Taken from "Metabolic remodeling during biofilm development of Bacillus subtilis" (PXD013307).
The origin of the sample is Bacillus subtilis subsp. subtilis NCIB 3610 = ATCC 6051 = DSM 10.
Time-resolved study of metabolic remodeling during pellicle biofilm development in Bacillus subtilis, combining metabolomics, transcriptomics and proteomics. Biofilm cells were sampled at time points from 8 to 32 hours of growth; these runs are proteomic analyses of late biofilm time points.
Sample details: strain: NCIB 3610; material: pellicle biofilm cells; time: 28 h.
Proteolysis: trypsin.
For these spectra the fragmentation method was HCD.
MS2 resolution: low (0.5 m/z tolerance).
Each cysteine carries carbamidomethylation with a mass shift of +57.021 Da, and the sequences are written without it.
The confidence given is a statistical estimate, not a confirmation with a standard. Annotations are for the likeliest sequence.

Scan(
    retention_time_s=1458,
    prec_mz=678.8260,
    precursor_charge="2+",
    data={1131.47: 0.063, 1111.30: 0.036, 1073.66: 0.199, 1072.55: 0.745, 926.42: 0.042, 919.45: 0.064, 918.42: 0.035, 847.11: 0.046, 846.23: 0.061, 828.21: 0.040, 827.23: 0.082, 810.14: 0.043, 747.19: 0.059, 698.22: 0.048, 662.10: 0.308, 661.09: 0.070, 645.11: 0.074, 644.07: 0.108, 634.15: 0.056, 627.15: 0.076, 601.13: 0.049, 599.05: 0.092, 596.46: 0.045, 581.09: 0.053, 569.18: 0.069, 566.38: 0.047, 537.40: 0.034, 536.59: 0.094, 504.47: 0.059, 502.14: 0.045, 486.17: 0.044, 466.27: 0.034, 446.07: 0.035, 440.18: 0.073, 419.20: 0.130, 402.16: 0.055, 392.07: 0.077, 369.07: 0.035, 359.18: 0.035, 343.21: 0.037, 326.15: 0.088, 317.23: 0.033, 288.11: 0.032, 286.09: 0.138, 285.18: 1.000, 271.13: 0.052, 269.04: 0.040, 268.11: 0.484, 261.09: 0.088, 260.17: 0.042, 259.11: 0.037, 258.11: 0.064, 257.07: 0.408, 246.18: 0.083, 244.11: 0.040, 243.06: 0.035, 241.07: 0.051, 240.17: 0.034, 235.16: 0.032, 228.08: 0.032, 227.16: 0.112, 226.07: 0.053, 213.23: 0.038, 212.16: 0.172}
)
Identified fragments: 246.18 y2 | 257.07 a2 | 285.18 b2 | 504.47 y4 | 536.59 y9++ | 1072.55 y9 | 1073.66 y9 isotope
Best hit: FHPEVNEEEVK
How sure: firm
Competing matches: none
Calculated mass: 1355.6357 Da
Precursor error: +1.3 ppm
Explained intensity: 39%
Bonds covered: 3 of 10
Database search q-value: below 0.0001
Organism: Bacillus subtilis
Measured neutral mass: 1355.637 Da